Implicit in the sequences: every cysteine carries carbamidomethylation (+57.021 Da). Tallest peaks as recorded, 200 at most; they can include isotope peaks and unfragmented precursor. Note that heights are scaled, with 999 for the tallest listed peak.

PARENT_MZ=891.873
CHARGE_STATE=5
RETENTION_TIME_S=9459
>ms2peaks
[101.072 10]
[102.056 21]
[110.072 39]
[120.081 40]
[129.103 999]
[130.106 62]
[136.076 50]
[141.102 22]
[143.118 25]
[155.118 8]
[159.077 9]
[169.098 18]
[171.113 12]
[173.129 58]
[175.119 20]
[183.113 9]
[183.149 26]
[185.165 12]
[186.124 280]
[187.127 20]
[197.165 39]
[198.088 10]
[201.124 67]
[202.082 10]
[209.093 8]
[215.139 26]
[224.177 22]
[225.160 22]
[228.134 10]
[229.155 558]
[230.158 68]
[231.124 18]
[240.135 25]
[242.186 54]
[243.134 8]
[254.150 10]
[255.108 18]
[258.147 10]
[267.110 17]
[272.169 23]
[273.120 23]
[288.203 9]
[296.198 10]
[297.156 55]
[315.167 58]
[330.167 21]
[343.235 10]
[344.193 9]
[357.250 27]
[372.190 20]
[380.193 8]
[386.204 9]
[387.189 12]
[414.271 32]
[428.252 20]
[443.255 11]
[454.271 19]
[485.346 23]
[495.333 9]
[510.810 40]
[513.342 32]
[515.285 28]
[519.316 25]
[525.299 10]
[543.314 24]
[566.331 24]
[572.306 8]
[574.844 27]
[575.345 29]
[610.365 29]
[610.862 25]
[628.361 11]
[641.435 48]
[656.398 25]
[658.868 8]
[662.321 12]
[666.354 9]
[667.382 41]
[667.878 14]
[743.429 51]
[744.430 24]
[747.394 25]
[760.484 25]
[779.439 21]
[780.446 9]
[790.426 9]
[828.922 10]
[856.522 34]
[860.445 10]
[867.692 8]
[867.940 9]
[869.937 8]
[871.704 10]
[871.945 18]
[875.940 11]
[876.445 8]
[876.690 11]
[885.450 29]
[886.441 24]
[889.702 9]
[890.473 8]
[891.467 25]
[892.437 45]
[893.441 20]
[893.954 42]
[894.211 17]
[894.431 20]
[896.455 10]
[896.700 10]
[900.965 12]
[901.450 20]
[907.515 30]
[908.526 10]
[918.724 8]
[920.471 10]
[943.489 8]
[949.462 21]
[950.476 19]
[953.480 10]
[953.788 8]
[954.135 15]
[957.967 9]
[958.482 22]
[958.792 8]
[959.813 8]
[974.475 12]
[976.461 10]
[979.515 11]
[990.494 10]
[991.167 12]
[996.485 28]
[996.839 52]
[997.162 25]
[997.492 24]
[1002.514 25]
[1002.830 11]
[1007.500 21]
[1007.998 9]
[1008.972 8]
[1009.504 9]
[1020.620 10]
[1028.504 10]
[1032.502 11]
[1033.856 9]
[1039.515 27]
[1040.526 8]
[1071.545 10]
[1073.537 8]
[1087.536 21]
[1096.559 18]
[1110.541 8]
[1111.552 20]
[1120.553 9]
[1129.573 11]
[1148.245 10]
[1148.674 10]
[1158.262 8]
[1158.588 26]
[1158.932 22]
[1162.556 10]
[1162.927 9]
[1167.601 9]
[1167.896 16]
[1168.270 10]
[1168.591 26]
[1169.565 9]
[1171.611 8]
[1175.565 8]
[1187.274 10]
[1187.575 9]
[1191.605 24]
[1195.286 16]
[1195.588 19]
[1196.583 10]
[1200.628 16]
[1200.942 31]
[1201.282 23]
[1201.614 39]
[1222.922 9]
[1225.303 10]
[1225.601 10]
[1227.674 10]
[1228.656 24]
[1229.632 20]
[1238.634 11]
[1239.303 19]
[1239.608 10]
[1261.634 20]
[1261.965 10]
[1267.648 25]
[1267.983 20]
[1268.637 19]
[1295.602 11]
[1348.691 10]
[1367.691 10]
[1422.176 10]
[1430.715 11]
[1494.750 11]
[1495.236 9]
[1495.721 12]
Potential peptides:
- KLTGIKHELQANCYEEVKDRCTLAEKLGGSAVISLEGKPL: fairly high, 90%
Modified residues: only the fixed ones
Theoretical neutral mass: 4454.3302 Da
Species: Homo sapiens
Measured neutral mass: 4454.329 Da
Marked peaks:
Q immonium	101.07
E immonium	102.06
H immonium	110.07
Y immonium	136.08
int. GGS	202.08
b(2)-H2O	224.18
b(2)-NH3	225.16
int. LGG	228.13
y(2)	229.16
y(2) isotope	230.16
int. SAV-H2O	240.14
b(2)	242.19
int. SAV	258.15
int. GGSA	273.12
int. EGK-H2O	297.16
int. EGK	315.17
int. SLE	330.17
b(3)	343.24
y(3)	357.25
int. HEL	380.19
int. SLEG	387.19
y(4)	414.27
int. EKLG	428.25
b(8)++	454.27
a(5)	485.35
b(5)-H2O	495.33
b(9)++	510.81
b(5)	513.34
y(5)-H2O	525.30
y(5)	543.31
b(10)-NH3++	566.33
b(10)++	574.84
b(10)++ isotope	575.35
b(11)++	610.37
b(11)++ isotope	610.86
y(19)+++	628.36
b(6)	641.44
y(6)	656.40
b(12)-NH3++	658.87
b(12)++	667.38
b(12)++ isotope	667.88
y(7)	743.43
y(7) isotope	744.43
b(13)++	747.39
b(7)-H2O	760.48
b(14)++	828.92
y(8)	856.52
b(16)-NH3++	949.46
b(24)+++	953.48
b(16)++	957.97
b(25)+++	996.49
b(17)++	1007.50
b(17)++ isotope	1008.00
b(9)	1020.62
b(18)++	1071.55
b(19)-NH3++	1120.55
b(10)	1148.67
b(31)+++	1167.60
b(32)+++	1200.63

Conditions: The sample was obtained from Homo sapiens. Cytoplasmic protein fraction of PBMCs, tryptic digestion, shotgun LC-MS/MS on a Q Exactive. Sample conditions: material: peripheral blood mononuclear cells; treatment: inflammatory stimulation; extract: cytoplasmic protein fraction; method: Q Exactive, shotgun LC-MS/MS. The fragmentation method was HCD.